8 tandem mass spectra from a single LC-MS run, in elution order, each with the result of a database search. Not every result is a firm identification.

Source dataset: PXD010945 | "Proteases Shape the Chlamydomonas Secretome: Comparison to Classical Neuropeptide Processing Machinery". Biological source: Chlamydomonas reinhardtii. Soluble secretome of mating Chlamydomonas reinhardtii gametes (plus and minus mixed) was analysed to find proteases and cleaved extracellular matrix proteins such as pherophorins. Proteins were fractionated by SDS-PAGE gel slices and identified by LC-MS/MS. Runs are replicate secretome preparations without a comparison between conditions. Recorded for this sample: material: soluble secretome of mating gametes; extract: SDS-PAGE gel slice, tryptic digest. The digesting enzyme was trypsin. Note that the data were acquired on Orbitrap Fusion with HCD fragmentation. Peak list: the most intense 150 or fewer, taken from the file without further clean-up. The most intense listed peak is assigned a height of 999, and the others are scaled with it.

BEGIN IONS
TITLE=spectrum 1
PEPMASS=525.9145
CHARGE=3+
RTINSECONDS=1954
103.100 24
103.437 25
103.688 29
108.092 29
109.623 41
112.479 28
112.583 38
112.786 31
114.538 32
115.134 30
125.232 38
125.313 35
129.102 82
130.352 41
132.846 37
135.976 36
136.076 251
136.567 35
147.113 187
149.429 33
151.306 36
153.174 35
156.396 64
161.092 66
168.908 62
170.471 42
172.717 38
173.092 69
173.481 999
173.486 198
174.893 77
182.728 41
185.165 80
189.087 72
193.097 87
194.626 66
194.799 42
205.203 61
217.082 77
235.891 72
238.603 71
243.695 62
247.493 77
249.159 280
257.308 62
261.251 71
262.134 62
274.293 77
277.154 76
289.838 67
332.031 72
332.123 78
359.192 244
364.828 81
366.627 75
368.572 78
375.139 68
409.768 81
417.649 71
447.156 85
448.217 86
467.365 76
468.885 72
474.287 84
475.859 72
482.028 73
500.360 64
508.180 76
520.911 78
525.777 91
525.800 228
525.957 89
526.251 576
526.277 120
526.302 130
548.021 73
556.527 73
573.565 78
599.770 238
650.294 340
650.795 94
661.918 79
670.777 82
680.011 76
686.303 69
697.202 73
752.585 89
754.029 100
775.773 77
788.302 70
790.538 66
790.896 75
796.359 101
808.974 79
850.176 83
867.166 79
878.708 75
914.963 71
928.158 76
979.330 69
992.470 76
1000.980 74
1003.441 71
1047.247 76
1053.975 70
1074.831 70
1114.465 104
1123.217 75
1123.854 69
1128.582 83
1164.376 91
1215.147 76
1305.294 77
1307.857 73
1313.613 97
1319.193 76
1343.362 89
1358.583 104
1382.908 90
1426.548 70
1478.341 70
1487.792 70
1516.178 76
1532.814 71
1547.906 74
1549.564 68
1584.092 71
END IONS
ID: LYTSESVNEGHPDK
Estimated probability: 0.90
Ions assigned: 129.102 is y(1)-H2O, 136.076 is immonium Y, 147.113 is y(1), 249.159 is a(2), 277.154 is b(2), 359.192 is y(3), 448.217 is y(8)^2+, 599.770 is y(11)^2+, 650.294 is y(12)^2+, 650.795 is y(12)^2+ iso1, 796.359 is y(7)

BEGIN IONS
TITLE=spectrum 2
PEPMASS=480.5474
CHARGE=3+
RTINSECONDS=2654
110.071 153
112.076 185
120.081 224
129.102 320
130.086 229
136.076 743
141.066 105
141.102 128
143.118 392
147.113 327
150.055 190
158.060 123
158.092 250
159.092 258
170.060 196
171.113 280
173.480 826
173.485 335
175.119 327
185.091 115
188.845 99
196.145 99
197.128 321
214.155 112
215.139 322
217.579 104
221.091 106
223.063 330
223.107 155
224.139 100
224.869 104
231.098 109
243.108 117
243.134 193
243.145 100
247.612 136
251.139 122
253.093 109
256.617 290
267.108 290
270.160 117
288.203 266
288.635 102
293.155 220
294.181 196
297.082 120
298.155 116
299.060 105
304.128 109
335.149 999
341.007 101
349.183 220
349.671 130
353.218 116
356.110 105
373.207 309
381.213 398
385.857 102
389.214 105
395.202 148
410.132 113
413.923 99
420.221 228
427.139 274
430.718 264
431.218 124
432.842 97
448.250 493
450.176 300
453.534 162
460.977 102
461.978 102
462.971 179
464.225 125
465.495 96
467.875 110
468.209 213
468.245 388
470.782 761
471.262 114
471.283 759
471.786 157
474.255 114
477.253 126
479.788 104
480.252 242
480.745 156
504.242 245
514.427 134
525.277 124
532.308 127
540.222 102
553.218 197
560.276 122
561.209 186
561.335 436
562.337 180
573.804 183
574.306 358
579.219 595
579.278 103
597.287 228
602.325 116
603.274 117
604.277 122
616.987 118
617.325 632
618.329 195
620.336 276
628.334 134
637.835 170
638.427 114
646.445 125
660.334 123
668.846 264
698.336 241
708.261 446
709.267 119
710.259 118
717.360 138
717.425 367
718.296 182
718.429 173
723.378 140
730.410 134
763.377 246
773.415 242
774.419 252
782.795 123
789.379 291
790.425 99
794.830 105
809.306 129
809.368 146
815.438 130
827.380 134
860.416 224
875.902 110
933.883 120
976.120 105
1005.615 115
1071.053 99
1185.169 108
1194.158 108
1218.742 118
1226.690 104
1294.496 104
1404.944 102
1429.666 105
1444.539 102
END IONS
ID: WKDSLTEEDC(cam)R at M+1
Estimated probability: 0.99
Ions assigned: 158.092 is b(2)^2+, 159.092 is immonium W, 175.119 is y(1), 298.155 is b(2)-NH3, 335.149 is y(2), 450.176 is y(3), 561.209 is y(4)-H2O, 579.219 is y(4), 708.261 is y(5), 709.267 is y(5) iso1, 809.306 is y(6), 860.416 is b(7)

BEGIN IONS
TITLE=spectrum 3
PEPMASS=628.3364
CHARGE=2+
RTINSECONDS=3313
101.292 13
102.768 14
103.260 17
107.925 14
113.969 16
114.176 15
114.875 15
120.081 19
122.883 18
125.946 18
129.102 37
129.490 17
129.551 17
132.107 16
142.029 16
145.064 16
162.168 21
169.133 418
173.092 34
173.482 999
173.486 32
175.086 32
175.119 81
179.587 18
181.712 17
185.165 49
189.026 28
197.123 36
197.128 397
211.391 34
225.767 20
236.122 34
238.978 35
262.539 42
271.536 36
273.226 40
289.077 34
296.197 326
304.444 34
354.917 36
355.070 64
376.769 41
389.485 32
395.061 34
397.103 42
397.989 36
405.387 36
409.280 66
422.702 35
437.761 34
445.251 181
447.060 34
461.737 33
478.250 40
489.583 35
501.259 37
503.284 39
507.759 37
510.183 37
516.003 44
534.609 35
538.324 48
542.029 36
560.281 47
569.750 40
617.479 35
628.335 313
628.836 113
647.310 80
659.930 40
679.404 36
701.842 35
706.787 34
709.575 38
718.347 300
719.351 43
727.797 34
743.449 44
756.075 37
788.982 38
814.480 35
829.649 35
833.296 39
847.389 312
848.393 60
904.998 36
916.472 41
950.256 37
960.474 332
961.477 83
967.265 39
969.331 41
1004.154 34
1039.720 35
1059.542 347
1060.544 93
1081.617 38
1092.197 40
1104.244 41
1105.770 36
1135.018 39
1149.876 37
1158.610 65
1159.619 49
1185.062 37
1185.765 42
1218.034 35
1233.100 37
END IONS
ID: PVVLEASDGVGGR
Estimated probability: 0.99
Ions assigned: 169.133 is a(2), 175.119 is y(1), 197.128 is b(2), 296.197 is b(3), 409.280 is b(4), 445.251 is y(5), 538.324 is b(5), 560.281 is y(6), 628.335 is p^2+, 628.836 is p^2+ iso1, 647.310 is y(7), 718.347 is y(8), 719.351 is y(8) iso1, 847.389 is y(9), 848.393 is y(9) iso1, 960.474 is y(10), 961.477 is y(10) iso1, 1059.542 is y(11), 1060.544 is y(11) iso1, 1158.610 is y(12), 1159.619 is y(12) iso1

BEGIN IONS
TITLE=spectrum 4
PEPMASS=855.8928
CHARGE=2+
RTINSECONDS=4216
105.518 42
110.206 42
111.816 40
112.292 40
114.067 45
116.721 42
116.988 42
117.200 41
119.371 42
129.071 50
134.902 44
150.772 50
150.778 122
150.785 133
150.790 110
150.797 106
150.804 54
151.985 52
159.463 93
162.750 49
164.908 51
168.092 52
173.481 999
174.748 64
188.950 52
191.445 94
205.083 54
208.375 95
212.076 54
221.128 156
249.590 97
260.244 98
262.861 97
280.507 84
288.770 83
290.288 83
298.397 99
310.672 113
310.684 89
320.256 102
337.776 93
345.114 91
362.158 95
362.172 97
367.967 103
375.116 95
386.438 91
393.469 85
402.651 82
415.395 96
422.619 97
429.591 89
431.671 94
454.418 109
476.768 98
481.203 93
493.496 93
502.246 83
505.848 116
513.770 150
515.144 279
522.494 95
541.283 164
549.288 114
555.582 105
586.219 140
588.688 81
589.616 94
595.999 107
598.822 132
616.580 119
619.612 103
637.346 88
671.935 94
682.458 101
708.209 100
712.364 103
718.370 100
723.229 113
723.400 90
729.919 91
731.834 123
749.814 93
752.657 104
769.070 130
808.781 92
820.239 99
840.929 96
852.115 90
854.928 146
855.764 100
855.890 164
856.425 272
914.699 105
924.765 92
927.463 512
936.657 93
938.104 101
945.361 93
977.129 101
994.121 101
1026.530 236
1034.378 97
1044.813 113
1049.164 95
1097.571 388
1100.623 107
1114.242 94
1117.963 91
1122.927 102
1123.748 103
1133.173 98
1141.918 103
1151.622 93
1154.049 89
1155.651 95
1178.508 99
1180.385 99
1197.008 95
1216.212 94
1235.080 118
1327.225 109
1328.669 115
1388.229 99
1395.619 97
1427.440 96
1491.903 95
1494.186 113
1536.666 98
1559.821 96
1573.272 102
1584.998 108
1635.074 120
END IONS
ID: TFC(triox)DVAVASVEHTQR
Estimated probability: 0.90
Ions assigned: 221.128 is a(2), 513.770 is y(9)^2+, 515.144 is b(4), 541.283 is y(4), 549.288 is y(10)^2+, 598.822 is y(11)^2+, 731.834 is y(13)^2+, 855.890 is p^2+, 927.463 is y(8), 1026.530 is y(9), 1097.571 is y(10), 1536.666 is b(14)

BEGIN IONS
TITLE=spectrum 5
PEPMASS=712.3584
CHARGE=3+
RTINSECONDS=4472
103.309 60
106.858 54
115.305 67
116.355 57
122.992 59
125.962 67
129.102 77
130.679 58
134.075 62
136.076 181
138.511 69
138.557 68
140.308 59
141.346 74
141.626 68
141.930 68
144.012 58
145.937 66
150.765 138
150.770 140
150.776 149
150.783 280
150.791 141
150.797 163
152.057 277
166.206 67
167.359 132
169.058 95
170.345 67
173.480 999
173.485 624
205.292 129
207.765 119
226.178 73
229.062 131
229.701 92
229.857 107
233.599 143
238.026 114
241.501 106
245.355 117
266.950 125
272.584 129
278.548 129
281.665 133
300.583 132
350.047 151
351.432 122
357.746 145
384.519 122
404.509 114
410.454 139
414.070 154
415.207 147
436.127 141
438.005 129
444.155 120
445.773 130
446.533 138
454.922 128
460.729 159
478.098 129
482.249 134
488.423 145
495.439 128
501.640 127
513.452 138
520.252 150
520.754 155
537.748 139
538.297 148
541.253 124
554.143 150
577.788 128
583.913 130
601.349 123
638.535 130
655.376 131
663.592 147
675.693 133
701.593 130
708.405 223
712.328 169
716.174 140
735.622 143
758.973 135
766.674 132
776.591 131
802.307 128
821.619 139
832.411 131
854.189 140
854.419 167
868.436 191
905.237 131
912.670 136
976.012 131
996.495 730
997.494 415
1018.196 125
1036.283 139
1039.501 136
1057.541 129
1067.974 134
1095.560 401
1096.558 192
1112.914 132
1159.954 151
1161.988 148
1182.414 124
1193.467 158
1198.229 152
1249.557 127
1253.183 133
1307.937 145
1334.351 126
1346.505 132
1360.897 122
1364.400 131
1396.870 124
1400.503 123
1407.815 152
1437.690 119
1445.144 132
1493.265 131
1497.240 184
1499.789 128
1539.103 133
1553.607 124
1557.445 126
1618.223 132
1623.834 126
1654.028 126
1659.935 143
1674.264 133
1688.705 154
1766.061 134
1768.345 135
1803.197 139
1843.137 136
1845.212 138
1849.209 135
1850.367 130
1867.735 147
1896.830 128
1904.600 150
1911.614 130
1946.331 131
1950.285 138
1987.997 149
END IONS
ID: VVHNASVM(ox)NAVGAC(cam)GLSLYR at M+1
Estimated probability: 0.85
Ions assigned: 136.076 is immonium Y, 520.252 is b(10)^2+, 520.754 is b(10)^2+ iso1, 538.297 is y(4), 708.405 is y(6), 854.419 is b(8), 868.436 is y(7), 996.495 is y(9), 997.494 is y(9) iso1, 1039.501 is b(10), 1095.560 is y(10), 1096.558 is y(10) iso1

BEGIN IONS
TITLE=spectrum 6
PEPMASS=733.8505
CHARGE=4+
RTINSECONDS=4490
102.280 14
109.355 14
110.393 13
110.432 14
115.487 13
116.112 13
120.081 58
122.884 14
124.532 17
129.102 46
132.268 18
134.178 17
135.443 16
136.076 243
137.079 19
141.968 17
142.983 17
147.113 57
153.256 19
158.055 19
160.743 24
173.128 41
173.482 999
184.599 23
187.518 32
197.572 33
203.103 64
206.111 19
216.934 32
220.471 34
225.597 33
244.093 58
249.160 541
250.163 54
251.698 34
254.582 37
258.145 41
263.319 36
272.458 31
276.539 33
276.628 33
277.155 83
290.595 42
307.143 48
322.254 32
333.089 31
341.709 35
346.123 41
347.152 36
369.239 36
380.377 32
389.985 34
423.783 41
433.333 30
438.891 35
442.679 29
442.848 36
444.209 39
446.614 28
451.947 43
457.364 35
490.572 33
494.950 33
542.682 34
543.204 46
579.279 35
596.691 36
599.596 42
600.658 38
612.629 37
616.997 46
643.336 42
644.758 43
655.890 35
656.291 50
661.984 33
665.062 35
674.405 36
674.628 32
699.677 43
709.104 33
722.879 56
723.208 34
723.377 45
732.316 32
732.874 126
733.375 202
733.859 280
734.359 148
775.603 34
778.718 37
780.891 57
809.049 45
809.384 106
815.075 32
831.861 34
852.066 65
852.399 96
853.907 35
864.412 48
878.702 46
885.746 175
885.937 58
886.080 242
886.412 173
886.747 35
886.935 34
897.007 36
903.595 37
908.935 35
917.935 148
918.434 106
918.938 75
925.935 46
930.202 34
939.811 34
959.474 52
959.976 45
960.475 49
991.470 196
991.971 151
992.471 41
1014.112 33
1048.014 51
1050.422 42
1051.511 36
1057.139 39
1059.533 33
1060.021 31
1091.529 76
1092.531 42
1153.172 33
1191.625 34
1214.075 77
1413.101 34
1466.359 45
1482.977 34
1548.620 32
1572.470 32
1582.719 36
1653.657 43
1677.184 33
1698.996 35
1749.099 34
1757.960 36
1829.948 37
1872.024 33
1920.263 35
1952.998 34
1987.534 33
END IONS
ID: YITEDQSLFGAM(ox)DGHGPHGHLVSGYVK at M+1
Estimated probability: 0.90
Ions assigned: 120.081 is immonium F, 129.102 is y(1)-H2O, 136.076 is immonium Y, 137.079 is immonium Y iso1, 147.113 is y(1), 249.160 is a(2), 250.163 is a(2) iso1, 277.155 is b(2), 346.123 is TED internal, 444.209 is DQSL internal, 722.879 is y(14)^2+, 723.377 is y(14)^2+ iso1, 809.049 is y(23)^3+, 809.384 is y(23)^3+ iso1, 852.066 is y(24)^3+, 852.399 is y(24)^3+ iso1, 853.907 is y(16)^2+, 885.746 is y(25)^3+, 885.937 is y(18)-CH4SO^2+, 886.080 is y(25)^3+ iso1, 886.412 is y(25)^3+ iso2, 886.747 is y(25)^3+ iso3, 908.935 is y(18)-H2O^2+, 917.935 is y(18)^2+, 918.434 is y(18)^2+ iso1, 918.938 is y(18)^2+ iso2, 959.474 is y(19)-CH4SO^2+, 959.976 is y(19)-CH4SO^2+ iso1, 960.475 is y(19)-CH4SO^2+ iso2, 991.470 is y(19)^2+, 991.971 is y(19)^2+ iso1, 992.471 is y(19)^2+ iso2, 1048.014 is y(20)^2+, 1059.533 is y(21)-CH4SO^2+, 1091.529 is y(21)^2+

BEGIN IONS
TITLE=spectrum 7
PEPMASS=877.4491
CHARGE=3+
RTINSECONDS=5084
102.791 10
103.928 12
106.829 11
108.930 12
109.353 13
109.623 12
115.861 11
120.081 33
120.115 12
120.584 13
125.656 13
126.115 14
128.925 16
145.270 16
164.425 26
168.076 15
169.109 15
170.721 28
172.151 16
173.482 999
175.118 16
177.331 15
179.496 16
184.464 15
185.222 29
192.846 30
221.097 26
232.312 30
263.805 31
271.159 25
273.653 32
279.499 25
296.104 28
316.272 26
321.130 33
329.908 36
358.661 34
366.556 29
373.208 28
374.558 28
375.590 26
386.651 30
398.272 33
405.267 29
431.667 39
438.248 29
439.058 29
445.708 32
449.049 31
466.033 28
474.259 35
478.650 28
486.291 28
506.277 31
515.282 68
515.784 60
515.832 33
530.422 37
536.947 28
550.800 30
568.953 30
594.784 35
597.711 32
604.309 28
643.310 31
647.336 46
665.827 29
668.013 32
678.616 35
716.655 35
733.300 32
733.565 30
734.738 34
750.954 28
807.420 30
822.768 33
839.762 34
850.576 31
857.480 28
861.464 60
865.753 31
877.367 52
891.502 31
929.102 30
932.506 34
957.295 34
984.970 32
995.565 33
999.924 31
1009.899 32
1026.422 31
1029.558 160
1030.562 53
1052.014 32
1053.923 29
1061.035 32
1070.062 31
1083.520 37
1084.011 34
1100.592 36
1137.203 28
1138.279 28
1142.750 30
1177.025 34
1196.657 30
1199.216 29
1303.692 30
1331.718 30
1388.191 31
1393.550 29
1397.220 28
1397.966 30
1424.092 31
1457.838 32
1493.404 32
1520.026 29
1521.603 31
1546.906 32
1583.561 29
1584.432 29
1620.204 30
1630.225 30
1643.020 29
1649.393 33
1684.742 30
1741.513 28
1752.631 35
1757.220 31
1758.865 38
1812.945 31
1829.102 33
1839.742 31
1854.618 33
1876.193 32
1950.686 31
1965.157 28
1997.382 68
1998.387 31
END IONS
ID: ASTLLYVEHSGDGTVAPATLSAAEAAK
Estimated probability: 0.90
Ions assigned: 373.208 is b(4), 486.291 is b(5), 506.277 is y(11)-H2O^2+, 515.282 is y(11)^2+, 515.784 is y(11)^2+ iso1, 550.800 is y(12)^2+, 647.336 is y(7), 861.464 is y(9), 932.506 is y(10), 1029.558 is y(11), 1030.562 is y(11) iso1, 1100.592 is y(12)

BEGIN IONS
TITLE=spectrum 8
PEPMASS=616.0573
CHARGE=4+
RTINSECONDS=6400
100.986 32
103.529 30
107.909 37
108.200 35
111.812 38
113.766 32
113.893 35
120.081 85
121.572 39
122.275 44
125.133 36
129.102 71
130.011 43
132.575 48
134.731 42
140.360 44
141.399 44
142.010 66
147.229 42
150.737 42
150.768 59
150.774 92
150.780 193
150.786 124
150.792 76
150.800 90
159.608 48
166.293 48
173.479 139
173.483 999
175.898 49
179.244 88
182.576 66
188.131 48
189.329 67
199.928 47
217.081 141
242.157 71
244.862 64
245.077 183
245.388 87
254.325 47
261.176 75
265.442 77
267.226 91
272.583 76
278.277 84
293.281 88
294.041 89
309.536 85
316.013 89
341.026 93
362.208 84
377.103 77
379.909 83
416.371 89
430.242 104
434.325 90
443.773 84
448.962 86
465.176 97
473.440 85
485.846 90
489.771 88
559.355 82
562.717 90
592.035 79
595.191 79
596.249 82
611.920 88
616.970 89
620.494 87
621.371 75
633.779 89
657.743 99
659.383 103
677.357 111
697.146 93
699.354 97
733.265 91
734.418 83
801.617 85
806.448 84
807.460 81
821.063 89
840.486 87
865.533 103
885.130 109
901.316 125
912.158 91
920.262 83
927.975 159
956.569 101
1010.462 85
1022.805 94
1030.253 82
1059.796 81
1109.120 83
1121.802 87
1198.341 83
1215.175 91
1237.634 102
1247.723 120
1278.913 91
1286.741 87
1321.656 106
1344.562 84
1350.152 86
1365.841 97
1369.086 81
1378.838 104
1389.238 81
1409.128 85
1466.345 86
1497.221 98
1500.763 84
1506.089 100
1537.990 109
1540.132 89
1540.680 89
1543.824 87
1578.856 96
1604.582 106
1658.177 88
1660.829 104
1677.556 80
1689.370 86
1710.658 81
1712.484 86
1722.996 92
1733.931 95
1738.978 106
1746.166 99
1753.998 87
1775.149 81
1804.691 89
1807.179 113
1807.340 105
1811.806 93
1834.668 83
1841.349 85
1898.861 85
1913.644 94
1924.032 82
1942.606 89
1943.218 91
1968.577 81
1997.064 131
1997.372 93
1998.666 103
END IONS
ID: DESFKPFAGQTMAMIFTKPSAR at M+1
Estimated probability: 0.60
Ions assigned: 120.081 is immonium F, 217.081 is a(2), 245.077 is b(2), 430.242 is y(4), 659.383 is y(6), 677.357 is y(12)^2+, 806.448 is y(7)